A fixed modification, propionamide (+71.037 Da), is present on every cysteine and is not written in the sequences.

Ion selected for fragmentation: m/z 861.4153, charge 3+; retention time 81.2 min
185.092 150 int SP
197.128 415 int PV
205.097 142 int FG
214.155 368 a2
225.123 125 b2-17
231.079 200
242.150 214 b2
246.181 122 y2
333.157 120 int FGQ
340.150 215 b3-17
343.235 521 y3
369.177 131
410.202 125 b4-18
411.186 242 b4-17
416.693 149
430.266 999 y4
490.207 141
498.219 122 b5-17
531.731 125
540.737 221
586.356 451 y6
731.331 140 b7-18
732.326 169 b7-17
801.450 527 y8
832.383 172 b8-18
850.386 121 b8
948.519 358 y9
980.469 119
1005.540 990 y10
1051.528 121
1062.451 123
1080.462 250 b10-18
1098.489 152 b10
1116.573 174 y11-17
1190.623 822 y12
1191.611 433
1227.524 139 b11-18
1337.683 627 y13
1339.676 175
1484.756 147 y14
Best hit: QIDASSFTM[+15.9949]TFFGQGFSQGVSPVK
Reliability: very high
Elemental formula: C116H172N28O37S; Mass error: +3.2 ppm; Matched intensity: 82%; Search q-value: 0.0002; Organism: Bos taurus; Neutral mass: 2581.224 Da

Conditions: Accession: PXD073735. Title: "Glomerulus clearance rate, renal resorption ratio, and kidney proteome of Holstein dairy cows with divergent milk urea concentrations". The sample was prepared from Bos taurus. Conditions of this sample: strain: German Holstein; material: kidney cortex and medulla; medium: total mixed ration, 15% crude protein. Proteolysis: trypsin. What were the spectra measured on? Q Exactive HF.